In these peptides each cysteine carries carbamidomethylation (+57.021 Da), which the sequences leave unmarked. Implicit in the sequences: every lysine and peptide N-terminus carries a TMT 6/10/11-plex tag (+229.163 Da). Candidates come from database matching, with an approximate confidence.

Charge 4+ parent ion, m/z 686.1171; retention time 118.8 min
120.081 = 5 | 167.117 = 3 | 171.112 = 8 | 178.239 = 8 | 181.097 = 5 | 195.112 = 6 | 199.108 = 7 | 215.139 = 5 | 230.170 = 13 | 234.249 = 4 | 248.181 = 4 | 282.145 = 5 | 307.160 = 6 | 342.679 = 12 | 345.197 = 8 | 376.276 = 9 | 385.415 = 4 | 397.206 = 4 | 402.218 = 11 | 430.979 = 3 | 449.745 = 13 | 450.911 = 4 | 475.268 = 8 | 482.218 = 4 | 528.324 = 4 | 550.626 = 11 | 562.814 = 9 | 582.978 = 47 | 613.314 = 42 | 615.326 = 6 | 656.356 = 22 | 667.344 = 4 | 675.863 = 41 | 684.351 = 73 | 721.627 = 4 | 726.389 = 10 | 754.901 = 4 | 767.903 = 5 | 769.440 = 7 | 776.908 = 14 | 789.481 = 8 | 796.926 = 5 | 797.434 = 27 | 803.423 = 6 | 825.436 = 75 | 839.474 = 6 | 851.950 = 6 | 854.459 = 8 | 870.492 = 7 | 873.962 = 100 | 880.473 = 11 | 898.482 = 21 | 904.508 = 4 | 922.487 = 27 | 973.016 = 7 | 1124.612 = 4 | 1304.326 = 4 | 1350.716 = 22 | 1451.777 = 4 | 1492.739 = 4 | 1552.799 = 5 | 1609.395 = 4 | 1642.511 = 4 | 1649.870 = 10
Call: DGPNALTPPPTTPEWVKFCR
Probability correct: 0.99
PTMs: only the fixed ones
Molecular formula: C119[13C]8H195N29[15N]2O34S
Precursor mass error: -0.7 ppm
Bonds covered: 14 of 19
Neutral mass: 2740.439 Da
Fragment matches:
120.081 = 5 = immonium F | 167.117 = 3 = int(PP-CO) | 171.112 = 8 = int(TP-CO) | 178.239 = 8 = ? | 181.097 = 5 = int(TP-H2O) | 195.112 = 6 = int(PP) | 199.108 = 7 = int(TP) | 215.139 = 5 = int(LT) | 230.170 = 13 = intact tag | 234.249 = 4 = ? | 248.181 = 4 = ? | 282.145 = 5 = ? | 307.160 = 6 = ? | 342.679 = 12 = ? | 345.197 = 8 = b1 | 376.276 = 9 = ? | 385.415 = 4 = ? | 397.206 = 4 = int(PPTT) | 402.218 = 11 = b2 | 430.979 = 3 = ? | 449.745 = 13 = ? | 450.911 = 4 = y8³⁺ | 475.268 = 8 = ? | 482.218 = 4 = y3 | 528.324 = 4 = ? | 550.626 = 11 = y11³⁺ | 562.814 = 9 = y6²⁺ | 582.978 = 47 = y12³⁺ | 613.314 = 42 = b4 | 615.326 = 6 = y13³⁺ | 656.356 = 22 = a5 | 667.344 = 4 = y8-NH3²⁺ | 675.863 = 41 = y8²⁺ | 684.351 = 73 = b5 | 721.627 = 4 = ? | 726.389 = 10 = y9²⁺ | 754.901 = 4 = ? | 767.903 = 5 = y10-H2O²⁺ | 769.440 = 7 = a6 | 776.908 = 14 = y10²⁺ | 789.481 = 8 = ? | 796.926 = 5 = ? | 797.434 = 27 = b6 | 803.423 = 6 = ? | 825.436 = 75 = y11²⁺ | 839.474 = 6 = y4 | 851.950 = 6 = ? | 854.459 = 8 = ? | 870.492 = 7 = a7 | 873.962 = 100 = y12²⁺ | 880.473 = 11 = b7-H2O | 898.482 = 21 = b7 | 904.508 = 4 = ? | 922.487 = 27 = y13²⁺ | 973.016 = 7 = y14²⁺ | 1124.612 = 4 = ? | 1304.326 = 4 = ? | 1350.716 = 22 = y8 | 1451.777 = 4 = y9 | 1492.739 = 4 = ? | 1552.799 = 5 = ? | 1609.395 = 4 = ? | 1642.511 = 4 = ? | 1649.870 = 10 = y11

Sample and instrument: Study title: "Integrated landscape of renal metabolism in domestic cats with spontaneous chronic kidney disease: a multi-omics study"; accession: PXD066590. Sample species: Felis catus. Sample conditions: material: kidney medulla. The sample was digested using trypsin. MS used: Orbitrap Fusion Lumos.